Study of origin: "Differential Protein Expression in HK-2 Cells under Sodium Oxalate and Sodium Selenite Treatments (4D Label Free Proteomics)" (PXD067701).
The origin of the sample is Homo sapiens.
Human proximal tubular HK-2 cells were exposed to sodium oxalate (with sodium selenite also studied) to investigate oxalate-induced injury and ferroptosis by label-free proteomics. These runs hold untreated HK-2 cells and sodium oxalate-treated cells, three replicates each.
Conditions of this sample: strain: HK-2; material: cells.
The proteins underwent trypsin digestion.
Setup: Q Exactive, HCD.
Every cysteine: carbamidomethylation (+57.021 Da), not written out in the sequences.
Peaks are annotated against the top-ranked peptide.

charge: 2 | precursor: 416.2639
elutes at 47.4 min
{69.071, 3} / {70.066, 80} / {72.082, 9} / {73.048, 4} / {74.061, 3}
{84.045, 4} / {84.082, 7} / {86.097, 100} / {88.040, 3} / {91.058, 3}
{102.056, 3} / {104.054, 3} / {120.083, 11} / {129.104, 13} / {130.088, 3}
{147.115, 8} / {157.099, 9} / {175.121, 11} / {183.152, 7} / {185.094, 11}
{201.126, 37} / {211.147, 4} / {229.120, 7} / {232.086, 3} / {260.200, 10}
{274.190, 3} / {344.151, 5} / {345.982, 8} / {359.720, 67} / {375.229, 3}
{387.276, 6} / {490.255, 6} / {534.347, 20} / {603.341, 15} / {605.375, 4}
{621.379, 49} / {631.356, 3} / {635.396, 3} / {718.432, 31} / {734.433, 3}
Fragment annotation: 86.097 -> imm(L/I), 70.066 -> imm(P), 359.720 -> y6^2, 621.379 -> y5, 718.432 -> y6, 534.347 -> y4, 120.083 -> imm(F), 175.121 -> y1, 185.094 -> internal PS, 72.082 -> imm(V), 157.099 -> internal PS-CO, 183.152 -> a2, 387.276 -> y3, 211.147 -> b2, 274.190 -> y2
Candidate: IPSFIVR
Probability: 50%
Competing matches: LPSFLVR [50%]
Measured neutral mass: 830.513 Da